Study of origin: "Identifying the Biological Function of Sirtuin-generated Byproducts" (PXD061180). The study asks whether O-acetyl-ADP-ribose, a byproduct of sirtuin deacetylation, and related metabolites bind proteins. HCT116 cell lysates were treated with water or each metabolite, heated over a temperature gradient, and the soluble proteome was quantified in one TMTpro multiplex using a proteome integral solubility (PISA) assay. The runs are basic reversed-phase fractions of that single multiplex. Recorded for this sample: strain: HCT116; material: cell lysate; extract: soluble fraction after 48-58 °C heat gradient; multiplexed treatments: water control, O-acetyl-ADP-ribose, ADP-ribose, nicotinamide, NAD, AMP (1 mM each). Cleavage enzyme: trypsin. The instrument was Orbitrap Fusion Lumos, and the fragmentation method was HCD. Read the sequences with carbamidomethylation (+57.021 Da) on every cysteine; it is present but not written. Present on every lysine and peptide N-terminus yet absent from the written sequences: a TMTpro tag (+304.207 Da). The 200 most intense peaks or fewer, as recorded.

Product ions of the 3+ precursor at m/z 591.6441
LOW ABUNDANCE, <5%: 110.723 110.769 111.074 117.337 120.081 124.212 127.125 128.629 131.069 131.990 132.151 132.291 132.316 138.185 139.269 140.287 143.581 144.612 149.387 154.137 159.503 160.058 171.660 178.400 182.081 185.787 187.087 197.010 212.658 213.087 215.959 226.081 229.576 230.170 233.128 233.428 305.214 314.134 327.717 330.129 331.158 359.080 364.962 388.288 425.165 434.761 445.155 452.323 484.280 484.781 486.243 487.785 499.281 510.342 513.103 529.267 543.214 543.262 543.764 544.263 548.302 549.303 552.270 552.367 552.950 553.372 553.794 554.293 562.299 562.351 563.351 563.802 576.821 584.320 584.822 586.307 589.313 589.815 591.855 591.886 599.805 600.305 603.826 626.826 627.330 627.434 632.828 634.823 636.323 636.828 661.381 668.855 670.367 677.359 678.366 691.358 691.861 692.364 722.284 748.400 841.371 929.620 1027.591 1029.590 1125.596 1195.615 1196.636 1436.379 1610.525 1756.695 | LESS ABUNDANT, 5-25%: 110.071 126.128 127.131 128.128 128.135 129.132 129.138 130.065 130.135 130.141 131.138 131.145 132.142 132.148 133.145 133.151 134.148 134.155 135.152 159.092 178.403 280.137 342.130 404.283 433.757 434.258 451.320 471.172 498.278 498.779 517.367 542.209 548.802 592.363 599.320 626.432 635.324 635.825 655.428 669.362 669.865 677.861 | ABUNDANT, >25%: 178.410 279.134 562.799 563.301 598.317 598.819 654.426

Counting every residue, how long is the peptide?
12 amino acid residues.

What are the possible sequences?
VLHPDEEAWLPY
ID confidence: almost certain, 99%
Also possible: none found

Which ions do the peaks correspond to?
182.081 y1, 279.134 y2, 404.283 b1, 517.367 b2, 654.426 b3, 327.717 b3++, 433.757 b5++, 498.278 b6++, 562.799 b7++, 598.317 b8++, 691.358 b9++, 553.794 b7-H2O++, 589.313 b8-H2O++, 626.432 a3, 213.087 int. PD, 330.129 int. EEA, 342.130 int. PDE, 445.155 int. DEEA, 471.172 int. PDEE, 542.209 int. PDEEA, 110.071 H immonium, 159.092 W immonium, 305.214 tag ion, 126.128 reporter ion, 127.125 reporter ion, 127.131 reporter ion, 128.128 reporter ion, 128.135 reporter ion, 129.132 reporter ion, 129.138 reporter ion, 130.135 reporter ion, 130.141 reporter ion, 131.138 reporter ion, 131.145 reporter ion, 132.142 reporter ion, 132.148 reporter ion, 132.151 reporter ion, 133.145 reporter ion, 133.151 reporter ion, 134.148 reporter ion, 134.155 reporter ion, 135.152 reporter ion, 111.074 H immonium 13C, 280.137 y2 13C, 434.258 b5++ 13C, 434.761 b5++ 13C2, 498.779 b6++ 13C, 499.281 b6++ 13C2, 543.214 int. PDEEA 13C, 554.293 b7-H2O++ 13C, 563.301 b7++ 13C, 563.802 b7++ 13C2, 589.815 b8-H2O++ 13C, 598.819 b8++ 13C, 599.320 b8++ 13C2, 627.434 a3 13C, 655.428 b3 13C, 691.861 b9++ 13C, 692.364 b9++ 13C2

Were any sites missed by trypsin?
Zero.

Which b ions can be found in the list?
b1, b2, b3, b5, b6, b7, b8 and b9.

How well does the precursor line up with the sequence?
From the calculated m/z, 591.6441, an error of -0.1 ppm follows.